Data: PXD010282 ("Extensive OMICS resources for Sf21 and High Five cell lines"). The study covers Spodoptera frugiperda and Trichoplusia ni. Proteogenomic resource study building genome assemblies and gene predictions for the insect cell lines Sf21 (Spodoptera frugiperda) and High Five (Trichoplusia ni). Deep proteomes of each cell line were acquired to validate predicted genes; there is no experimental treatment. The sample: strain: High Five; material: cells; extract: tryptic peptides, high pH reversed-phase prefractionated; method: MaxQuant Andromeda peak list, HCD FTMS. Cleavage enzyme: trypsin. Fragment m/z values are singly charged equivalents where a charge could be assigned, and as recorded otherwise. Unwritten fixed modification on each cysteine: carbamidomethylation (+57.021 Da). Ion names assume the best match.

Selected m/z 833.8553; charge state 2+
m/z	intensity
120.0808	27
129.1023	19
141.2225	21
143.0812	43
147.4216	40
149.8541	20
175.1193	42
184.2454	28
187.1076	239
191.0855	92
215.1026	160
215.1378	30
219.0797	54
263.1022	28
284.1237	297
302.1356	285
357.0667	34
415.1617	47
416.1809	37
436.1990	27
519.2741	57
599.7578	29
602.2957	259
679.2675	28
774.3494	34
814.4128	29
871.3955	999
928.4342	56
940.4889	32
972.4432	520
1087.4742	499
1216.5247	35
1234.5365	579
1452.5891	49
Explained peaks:
175.1193 y1
602.2957 y4
774.3494 y6
871.3955 y7
436.1990 y7^2+
972.4432 y8
1087.4742 y9
1234.5365 y10
215.1026 b2
302.1356 b3
1216.5247 y10-H2O
284.1237 b3-H2O
415.1617 b4-H2O
187.1076 a2
191.0855 internal-SM-CO
219.0797 internal-SM
263.1022 internal-FD
120.0808 immonium F
Putative peptide: DVSMFDTPGDYYTR
Est. probability: 99%
Modifications: none | Formula: C73H103N17O26S | Monoisotopic mass: 1665.6981 Da | Error: -1.2 ppm | Matched intensity: 88% | Cleavages seen: 9 of 13 | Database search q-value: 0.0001 | Source protein: Poly(A)-specific ribonuclease PARN-like (LOC113492176, A0A7E5VAL8) | Location: 39-52 | Protein's organism: Trichoplusia ni | Measured neutral mass: 1665.696 Da